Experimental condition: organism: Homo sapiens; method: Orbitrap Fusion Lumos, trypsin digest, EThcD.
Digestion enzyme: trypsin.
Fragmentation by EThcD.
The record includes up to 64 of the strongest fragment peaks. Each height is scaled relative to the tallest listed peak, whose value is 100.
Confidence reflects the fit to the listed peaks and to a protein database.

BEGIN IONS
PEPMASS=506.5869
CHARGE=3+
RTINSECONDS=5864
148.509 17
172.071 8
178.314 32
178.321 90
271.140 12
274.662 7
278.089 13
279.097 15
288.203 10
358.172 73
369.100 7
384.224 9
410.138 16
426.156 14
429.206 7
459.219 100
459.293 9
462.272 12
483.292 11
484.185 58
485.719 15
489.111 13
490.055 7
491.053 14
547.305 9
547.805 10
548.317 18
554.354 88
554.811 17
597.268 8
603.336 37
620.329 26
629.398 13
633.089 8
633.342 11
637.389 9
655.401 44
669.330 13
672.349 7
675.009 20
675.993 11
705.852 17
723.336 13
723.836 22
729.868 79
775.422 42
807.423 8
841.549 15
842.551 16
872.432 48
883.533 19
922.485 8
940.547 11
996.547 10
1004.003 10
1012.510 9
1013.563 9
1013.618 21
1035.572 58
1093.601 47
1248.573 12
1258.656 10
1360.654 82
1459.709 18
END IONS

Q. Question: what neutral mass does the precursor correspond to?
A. Using (m/z − 1.00728) × 3, the mass is 1516.739 Da.

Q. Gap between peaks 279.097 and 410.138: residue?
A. The residue mass of methionine (M) is 131.040, which matches the gap of 131.041.

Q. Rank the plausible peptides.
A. YDMGLFKDPYLR (0.99)

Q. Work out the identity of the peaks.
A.
- 274.662: y4^2
- 279.097: b2
- 288.203: y2
- 410.138: b3
- 426.156: c3-H
- 484.185: c4
- 485.719: b8^2
- 548.317: y4
- 554.811: y9^2
- 597.268: c5
- 620.329: y10^2
- 669.330: y11-NH3^2
- 775.422: z6
- 872.432: c7
- 922.485: z7
- 1035.572: z8
- 1093.601: z9+H
- 1360.654: c11

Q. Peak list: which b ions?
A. b2, b3 and b8.